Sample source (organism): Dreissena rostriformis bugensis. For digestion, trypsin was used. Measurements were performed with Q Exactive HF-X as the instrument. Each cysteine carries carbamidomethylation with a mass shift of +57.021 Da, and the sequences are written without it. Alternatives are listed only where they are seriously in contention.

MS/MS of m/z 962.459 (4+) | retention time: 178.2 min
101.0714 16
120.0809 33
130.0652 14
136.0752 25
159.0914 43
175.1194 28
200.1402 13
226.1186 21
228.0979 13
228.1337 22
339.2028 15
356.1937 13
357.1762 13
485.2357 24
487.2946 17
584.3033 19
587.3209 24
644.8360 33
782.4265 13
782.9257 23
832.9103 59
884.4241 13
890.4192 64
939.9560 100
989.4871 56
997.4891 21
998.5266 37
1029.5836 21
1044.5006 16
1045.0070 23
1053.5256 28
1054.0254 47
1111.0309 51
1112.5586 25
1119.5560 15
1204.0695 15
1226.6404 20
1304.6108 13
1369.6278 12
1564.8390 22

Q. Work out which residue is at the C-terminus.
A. It is arginine (R).

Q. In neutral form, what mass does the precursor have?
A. Multiplying (m/z − 1.00728) by 4 gives a neutral mass of 3845.807 Da.

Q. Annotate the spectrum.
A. [(175.1194, "y1 +R"), (587.3209, "y9²⁺"), (644.8360, "y10²⁺ +D"), (832.9103, "y13²⁺ +NFD"), (890.4192, "y14²⁺ +D"), (939.9560, "y15²⁺ +V"), (989.4871, "y16²⁺ +V"), (1053.5256, "y17²⁺ +Q"), (1111.0309, "y18²⁺ +D"), (1204.0695, "y19²⁺ +W"), (1304.6108, "y21²⁺ +SN"), (228.1337, "b3 +GGI"), (356.1937, "b4 +Q"), (485.2357, "b5 +E"), (584.3033, "b6 +V"), (997.4891, "b10"), (1044.5006, "y17-H2O²⁺"), (1045.0070, "y17-NH3²⁺"), (200.1402, "a3"), (357.1762, "internal-QEV"), (101.0714, "imm. Q"), (120.0809, "imm. F"), (159.0914, "imm. W"), (1054.0254, "y17²⁺ M+1")]

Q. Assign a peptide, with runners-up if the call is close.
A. GGIQEVQDGIIESNWDQVVDNFDDMNLREELLR
Reliability: very high